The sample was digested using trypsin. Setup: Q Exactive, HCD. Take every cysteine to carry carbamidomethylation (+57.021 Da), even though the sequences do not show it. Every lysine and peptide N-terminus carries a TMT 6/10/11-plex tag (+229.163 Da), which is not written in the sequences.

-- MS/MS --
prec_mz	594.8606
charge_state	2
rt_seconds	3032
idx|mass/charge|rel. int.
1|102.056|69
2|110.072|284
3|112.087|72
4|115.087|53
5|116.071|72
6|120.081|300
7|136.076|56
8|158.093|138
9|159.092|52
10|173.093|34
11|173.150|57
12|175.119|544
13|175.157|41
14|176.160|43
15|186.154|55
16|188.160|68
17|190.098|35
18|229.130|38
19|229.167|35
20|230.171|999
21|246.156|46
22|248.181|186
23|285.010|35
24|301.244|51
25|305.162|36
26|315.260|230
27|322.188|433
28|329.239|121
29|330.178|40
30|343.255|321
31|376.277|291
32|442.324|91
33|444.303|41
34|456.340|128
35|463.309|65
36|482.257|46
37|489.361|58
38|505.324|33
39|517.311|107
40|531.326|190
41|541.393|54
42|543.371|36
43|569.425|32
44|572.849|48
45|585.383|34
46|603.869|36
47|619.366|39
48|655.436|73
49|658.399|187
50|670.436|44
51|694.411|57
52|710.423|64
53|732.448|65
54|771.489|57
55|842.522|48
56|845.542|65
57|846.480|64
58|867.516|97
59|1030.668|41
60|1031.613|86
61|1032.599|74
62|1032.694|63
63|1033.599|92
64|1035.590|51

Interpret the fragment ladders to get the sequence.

The precursor ion at m/z 594.8606 carries charge 2+, so its neutral mass is 1187.707 Da.

Here is the y series, read from the C-terminus and starting from water plus a proton (19.018):
y1 175.119: +156.101 = R
y2 246.156: +71.037 = A
y 531.326: +285.170 = a gap, not read here
Step from the final y ion to the whole peptide (MH+): 657.39 = a gap, not read here

With a proton (1.007) as the starting point, the b ladder from the N-terminus reads:
b1 343.255: +342.248 = L/I with the terminal +229.16
b2 444.303: +101.048 = T
b3 543.371: +99.068 = V
b4 658.399: +115.028 = D
b5 771.489: +113.090 = L/I
b6 842.522: +71.033 = A
Subtracting water and the last b ion from MH+: 328.18 = a gap, not read here

Given the precursor mass, the b ion at 842.522 and the y ion at 246.156 break bonds that are 101.04 apart: T

The matched peptide reads ITVDLATAR and has a calculated mass of 1187.708 Da. The ladders do not distinguish L from I.

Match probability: 0.99
Identified fragments:
112.09,R-NH3 immonium
158.09,y1-NH3
175.12,y1
229.13,y2-NH3
230.17,tag ion
246.16,y2
315.26,a1
330.18,y3-NH3
343.26,b1
444.30,b2
531.33,y5
543.37,b3
658.40,b4
771.49,b5
842.52,b6